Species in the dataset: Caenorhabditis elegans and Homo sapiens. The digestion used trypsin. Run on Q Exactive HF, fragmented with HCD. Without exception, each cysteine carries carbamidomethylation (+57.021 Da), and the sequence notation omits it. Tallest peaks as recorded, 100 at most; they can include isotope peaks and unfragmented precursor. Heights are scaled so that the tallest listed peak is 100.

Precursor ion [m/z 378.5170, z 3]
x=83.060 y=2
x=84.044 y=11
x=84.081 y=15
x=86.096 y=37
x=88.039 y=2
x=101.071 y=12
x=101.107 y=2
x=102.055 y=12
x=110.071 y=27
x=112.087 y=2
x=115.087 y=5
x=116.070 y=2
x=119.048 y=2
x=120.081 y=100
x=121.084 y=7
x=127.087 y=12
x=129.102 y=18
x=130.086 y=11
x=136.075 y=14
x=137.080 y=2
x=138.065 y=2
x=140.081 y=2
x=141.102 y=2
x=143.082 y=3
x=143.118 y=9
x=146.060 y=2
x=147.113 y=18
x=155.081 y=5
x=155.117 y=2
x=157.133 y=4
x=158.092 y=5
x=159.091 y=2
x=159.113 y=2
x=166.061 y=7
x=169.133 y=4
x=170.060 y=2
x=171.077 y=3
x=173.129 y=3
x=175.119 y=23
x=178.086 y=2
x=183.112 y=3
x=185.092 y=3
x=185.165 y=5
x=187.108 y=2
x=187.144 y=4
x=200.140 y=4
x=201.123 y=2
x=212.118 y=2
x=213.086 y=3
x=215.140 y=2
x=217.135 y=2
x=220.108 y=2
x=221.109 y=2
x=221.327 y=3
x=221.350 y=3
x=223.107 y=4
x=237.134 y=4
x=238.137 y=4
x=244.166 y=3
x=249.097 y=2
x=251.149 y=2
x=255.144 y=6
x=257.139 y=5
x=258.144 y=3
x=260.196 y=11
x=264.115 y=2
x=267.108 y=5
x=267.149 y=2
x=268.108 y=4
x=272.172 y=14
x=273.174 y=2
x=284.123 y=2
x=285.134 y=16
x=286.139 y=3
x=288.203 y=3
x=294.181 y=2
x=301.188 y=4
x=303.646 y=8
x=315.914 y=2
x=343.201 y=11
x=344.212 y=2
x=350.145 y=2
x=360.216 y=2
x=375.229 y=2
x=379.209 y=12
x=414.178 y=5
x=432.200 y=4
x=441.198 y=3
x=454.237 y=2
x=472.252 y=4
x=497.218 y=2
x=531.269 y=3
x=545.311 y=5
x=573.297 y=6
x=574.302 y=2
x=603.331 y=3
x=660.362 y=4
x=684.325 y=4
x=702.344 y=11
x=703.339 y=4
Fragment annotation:
mz,ion
120.081,imm(F)
110.071,imm(H)
175.119,y1
272.172,y2
102.055,imm(E)
84.044,imm(E-18)
702.344,y6
121.084,imm(F) isotope
255.144,y2-17
573.297,y5
414.178,internal-FHE
158.092,y1-17
432.200,b3
472.252,y4
684.325,y6-18
267.149,a2
574.302,y5 isotope
454.237,y4-18
112.087,imm(R-17)
273.174,y2 isotope
Peptide call: FFHETEAPR - moderate / SLDLSWCPR - very weak
The fragments do not clearly separate these candidates.
Precursor neutral mass: 1132.529 Da